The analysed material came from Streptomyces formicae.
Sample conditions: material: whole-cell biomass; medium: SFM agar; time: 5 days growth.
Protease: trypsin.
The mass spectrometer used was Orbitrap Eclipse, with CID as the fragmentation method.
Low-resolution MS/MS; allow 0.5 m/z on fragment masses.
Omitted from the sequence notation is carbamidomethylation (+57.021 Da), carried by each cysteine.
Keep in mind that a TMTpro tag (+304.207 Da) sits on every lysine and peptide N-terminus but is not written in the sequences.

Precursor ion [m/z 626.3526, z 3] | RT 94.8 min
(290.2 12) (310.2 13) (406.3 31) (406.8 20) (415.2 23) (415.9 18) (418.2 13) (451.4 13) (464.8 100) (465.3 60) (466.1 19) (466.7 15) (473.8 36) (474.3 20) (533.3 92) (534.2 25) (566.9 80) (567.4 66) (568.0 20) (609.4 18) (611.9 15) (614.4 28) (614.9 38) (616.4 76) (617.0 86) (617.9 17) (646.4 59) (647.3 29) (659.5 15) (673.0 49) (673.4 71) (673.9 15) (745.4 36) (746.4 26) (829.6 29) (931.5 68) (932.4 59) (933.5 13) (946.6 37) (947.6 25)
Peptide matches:
1. GLAISTVWVLDQDR (confidence 99%)
Modifications: only the fixed ones
Theoretical neutral mass: 1876.0379 Da
Intensity explained: 48%
Neutral mass: 1876.036 Da
Order not fixed by the main ion series: G1-I4, S5-V7, D13-R14
Fragment ions:
290.2  y2
418.2  y3
533.3  y4
646.4  y5
745.4  y6
931.5  y7
466.7  y7++
659.5  b4
946.6  b7
473.8  b7++
616.4  b9++
673.0  b10++
829.6  b6-H2O
464.8  b7-H2O++
534.2  y4 isotope
647.3  y5 isotope
947.6  b7 isotope